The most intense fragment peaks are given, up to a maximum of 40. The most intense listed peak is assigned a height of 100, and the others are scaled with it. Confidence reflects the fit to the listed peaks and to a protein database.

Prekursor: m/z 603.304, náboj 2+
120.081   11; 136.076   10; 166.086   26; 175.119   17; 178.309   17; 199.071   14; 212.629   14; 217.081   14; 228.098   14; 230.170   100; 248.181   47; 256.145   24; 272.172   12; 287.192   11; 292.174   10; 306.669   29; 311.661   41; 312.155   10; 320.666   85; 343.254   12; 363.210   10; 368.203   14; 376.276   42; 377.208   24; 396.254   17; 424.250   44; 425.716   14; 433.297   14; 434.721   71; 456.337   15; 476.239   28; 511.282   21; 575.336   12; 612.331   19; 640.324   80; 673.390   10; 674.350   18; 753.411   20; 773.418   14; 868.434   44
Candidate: (+229.16)-GHSELDTAF, 0.99
Molecular formula: C50[13C]4H81N12[15N]O18
Calculated monoisotopic mass: 1204.5927 Da
Intensity explained: 66%
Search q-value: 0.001
Peptide ends: one end was not made by the enzyme
Ion assignments:
120.081   11 <imm F>; 136.076   10 <none>; 166.086   26 <y1>; 175.119   17 <none>; 178.309   17 <none>; 199.071   14 <SE-H2O internal>; 212.629   14 <none>; 217.081   14 <SE internal>; 228.098   14 <none>; 230.170   100 <cleaved tag>; 248.181   47 <none>; 256.145   24 <none>; 272.172   12 <none>; 287.192   11 <b1>; 292.174   10 <none>; 306.669   29 <none>; 311.661   41 <b4-H2O²⁺>; 312.155   10 <none>; 320.666   85 <b4²⁺>; 343.254   12 <none>; 363.210   10 <none>; 368.203   14 <b5-H2O²⁺>; 376.276   42 <none>; 377.208   24 <b5²⁺>; 396.254   17 <a2>; 424.250   44 <b2>; 425.716   14 <b6-H2O²⁺>; 433.297   14 <none>; 434.721   71 <b6²⁺>; 456.337   15 <none>; 476.239   28 <b7-H2O²⁺>; 511.282   21 <b3>; 575.336   12 <none>; 612.331   19 <a4>; 640.324   80 <b4>; 673.390   10 <none>; 674.350   18 <none>; 753.411   20 <b5>; 773.418   14 <none>; 868.434   44 <b6>

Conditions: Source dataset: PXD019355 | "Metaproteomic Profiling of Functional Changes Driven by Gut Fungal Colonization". Source species: Mus musculus. Proteins were cut into peptides with trypsin. Instrument used: Orbitrap Fusion Lumos. Fragmentation used: HCD.